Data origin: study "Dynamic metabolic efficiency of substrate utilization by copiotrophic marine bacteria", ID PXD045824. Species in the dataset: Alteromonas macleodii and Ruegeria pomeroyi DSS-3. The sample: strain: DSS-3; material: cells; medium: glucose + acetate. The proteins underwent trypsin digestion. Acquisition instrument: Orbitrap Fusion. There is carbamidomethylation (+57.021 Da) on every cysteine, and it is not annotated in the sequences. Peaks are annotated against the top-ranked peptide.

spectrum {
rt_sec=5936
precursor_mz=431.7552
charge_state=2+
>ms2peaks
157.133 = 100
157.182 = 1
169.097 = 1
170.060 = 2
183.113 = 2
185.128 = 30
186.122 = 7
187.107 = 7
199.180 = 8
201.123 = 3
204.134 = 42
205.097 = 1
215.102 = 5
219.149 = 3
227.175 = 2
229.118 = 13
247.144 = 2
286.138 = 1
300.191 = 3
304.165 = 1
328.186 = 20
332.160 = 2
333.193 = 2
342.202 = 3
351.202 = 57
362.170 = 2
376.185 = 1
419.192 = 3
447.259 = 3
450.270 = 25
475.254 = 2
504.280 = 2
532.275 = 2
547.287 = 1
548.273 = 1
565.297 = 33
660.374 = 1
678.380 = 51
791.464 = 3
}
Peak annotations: 204.134 (y2 +GK); 351.202 (y3 +F); 450.270 (y4 +V); 565.297 (y5 +D); 678.380 (y6 +L); 791.464 (y7 +L); 185.128 (b2 +AL); 186.122 (y2-H2O); 187.107 (y2-NH3); 333.193 (y3-H2O); 547.287 (y5-H2O); 548.273 (y5-NH3); 660.374 (y6-H2O); 157.133 (a2); 199.180 (int. LL-CO); 201.123 (int. LD-CO); 205.097 (int. FG); 215.102 (int. DV); 219.149 (int. VF-CO); 227.175 (int. LL); 229.118 (int. LD); 247.144 (int. VF); 304.165 (int. VFG); 328.186 (int. LDV); 342.202 (int. LLD); 362.170 (int. DVF); 419.192 (int. DVFG); 475.254 (int. LDVF)
Best hit: ALLDVFGK
Reliability: very strong, 99%
Not ruled out: n/a
Modified residues: none
Chemical formula: C41H67N9O11
Theoretical neutral mass: 861.4960 Da
Precursor mass error: -0.2 ppm
Share of listed intensity explained: 96%
Backbone bonds with an ion: 6 of 7
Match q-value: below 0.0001